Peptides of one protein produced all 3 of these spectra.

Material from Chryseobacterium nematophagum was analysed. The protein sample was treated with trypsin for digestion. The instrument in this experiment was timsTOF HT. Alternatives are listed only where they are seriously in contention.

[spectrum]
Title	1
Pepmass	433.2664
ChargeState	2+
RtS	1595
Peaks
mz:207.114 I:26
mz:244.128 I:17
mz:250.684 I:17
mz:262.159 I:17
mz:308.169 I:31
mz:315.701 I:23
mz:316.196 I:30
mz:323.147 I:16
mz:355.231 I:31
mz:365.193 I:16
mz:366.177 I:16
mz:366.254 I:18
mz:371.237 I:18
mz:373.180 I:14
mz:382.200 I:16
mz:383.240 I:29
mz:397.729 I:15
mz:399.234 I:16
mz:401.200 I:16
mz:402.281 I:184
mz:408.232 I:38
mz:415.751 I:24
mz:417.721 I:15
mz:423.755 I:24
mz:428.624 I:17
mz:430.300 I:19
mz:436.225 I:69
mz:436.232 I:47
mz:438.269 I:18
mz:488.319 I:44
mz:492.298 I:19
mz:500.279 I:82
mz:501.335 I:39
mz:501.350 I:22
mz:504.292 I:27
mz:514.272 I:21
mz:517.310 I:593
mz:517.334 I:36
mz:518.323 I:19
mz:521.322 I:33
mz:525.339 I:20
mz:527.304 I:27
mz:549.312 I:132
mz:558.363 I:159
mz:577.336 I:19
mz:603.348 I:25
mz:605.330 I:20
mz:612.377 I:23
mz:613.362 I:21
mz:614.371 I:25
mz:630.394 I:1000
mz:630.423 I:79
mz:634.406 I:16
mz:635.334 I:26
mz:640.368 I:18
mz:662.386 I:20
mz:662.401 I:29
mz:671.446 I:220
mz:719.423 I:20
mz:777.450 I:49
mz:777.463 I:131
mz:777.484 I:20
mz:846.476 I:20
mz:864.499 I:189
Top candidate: GHIGAILGK
Confidence: 0.99
Competing matches: none in contention
Peak annotations: b3 = 308.169, b4 = 365.193, y4 = 430.300, b5 = 436.232, y5 = 501.335, a6 = 521.322, b6 = 549.312, y6 = 558.363, a7 = 634.406, b7 = 662.401, y7 = 671.446, b8 = 719.423

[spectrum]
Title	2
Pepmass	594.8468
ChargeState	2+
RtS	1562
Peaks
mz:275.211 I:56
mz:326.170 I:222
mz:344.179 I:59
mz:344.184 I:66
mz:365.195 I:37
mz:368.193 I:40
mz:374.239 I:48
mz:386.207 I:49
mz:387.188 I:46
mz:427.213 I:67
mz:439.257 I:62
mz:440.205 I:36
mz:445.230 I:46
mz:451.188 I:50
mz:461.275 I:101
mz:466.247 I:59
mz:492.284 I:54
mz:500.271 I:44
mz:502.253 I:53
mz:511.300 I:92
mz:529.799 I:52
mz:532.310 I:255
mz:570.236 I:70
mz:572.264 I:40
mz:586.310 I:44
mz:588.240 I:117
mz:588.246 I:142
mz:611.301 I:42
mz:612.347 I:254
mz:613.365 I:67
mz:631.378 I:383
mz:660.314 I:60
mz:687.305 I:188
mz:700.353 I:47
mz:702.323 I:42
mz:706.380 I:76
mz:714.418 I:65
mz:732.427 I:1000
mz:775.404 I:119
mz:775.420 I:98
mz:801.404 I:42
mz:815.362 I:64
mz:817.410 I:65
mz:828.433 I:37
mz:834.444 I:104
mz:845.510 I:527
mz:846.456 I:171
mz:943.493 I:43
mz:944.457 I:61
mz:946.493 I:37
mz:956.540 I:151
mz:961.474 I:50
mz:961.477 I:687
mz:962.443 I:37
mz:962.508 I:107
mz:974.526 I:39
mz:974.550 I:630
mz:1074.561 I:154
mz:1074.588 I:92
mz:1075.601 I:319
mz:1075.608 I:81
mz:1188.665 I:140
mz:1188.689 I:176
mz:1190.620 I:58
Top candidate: LTQ(+0.98)LTVADAKK
Confidence: 0.99
Competing matches: none in contention
Peak annotations: y2 = 275.211, b3-H2O = 326.170, b3 = 344.184, ADAK internal = 386.207, TVAD internal = 387.188, b4-H2O = 439.257, TQ(+0.98)LT internal = 445.230, y4 = 461.275, y5 = 532.310, y6-H2O = 613.365, y6 = 631.378, y7-H2O = 714.418, y7 = 732.427, y8 = 845.510, y9-H2O = 956.540, y9 = 974.550, y10 = 1075.601, precursor = 1188.689

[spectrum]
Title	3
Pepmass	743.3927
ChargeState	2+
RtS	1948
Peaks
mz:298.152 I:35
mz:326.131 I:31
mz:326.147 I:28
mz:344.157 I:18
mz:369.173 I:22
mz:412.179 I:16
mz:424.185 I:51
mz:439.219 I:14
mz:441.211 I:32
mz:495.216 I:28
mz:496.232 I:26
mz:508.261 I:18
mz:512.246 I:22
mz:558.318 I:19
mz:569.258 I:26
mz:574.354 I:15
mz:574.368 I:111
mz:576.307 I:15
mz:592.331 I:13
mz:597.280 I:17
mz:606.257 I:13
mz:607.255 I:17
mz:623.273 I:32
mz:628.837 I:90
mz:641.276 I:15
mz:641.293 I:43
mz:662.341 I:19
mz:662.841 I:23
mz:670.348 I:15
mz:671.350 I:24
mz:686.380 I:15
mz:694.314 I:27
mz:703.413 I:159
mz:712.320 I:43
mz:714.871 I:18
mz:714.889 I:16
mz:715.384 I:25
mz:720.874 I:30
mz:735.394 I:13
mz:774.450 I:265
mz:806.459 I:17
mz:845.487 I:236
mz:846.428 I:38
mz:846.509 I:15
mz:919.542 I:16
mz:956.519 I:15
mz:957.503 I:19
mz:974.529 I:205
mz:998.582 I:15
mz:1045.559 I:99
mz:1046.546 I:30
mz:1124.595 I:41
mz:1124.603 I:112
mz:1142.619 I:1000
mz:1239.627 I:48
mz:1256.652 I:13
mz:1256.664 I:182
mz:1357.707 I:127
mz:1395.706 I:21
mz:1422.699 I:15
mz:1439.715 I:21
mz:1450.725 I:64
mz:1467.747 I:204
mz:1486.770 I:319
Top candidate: GATNPAEAAEGTIRK
Confidence: 0.99
Competing matches: none in contention
Peak annotations: b4-H2O = 326.147, b4 = 344.157, b5-NH3 = 424.185, b5 = 441.211, b6-NH3 = 495.216, b6 = 512.246, PAEAAE internal = 569.258, y5 = 574.368, y12 2+ = 628.837, b7 = 641.293, y13-H2O 2+ = 670.348, y6-NH3 = 686.380, b8-H2O = 694.314, y6 = 703.413, y14 2+ = 714.871, y7 = 774.450, y8 = 845.487, y9-H2O = 956.519, y9-NH3 = 957.503, y9 = 974.529, y10 = 1045.559, y11-H2O = 1124.603, y11 = 1142.619, y12-NH3 = 1239.627, y12 = 1256.664, y13 = 1357.707

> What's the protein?
Nucleoside diphosphate kinase (ndk, A0A3M7TFE8).

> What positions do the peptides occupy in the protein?
GHIGAILGK (17-25), LTQLTVADAKK (38-48), GATNPAEAAEGTIRK (90-104).

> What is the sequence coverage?
25% of the sequence (35 out of 138 residues).